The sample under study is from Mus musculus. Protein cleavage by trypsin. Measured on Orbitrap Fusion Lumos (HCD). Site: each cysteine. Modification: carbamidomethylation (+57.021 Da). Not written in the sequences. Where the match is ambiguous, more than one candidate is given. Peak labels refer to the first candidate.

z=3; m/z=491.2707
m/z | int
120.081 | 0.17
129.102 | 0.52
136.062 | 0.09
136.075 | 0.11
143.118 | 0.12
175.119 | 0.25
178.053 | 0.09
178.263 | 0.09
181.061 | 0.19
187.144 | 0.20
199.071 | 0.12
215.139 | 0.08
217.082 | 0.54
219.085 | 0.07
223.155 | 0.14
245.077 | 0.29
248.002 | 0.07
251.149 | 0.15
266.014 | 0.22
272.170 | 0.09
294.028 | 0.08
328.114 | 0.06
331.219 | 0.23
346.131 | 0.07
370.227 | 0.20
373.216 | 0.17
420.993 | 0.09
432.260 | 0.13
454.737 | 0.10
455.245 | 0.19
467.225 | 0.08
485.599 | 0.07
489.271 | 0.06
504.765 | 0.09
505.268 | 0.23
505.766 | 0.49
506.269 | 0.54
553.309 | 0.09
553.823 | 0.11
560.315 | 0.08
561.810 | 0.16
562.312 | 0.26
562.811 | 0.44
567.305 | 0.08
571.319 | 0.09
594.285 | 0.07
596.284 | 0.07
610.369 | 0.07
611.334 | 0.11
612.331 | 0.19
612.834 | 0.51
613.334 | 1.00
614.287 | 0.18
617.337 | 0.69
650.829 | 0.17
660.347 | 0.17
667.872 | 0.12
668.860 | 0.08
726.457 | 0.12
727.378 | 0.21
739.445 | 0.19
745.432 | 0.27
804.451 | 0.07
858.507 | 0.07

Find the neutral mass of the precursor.
Computed: 1470.790 Da. Method: (m/z − 1.00728) × 3.

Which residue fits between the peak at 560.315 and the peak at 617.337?
Gap: 57.022 | Match: glycine (G) | Residue mass: 57.021

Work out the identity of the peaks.
175.119: y1 +R | 432.260: y4 +SGL | 560.315: y5 +Q | 617.337: y6 +G | 745.432: y7 +K | 373.216: y7 2+ | 858.507: y8 +L | 553.823: y10 2+ +TF | 611.334: y11 2+ +D | 667.872: y12 2+ +L | 251.149: b2 +HL | 467.225: b4 +DT | 614.287: b5 +F | 727.378: b6 +L | 596.284: b5-H2O | 223.155: a2 | 485.599: prec-NH3 3+ | 120.081: imm F

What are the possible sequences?
HLDTFLKGQSGLR - very strong, 99%

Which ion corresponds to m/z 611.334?
The signal at m/z 611.334 is annotated y11 2+: the last 11 residues (DTFLKGQSGLR), charge 2+.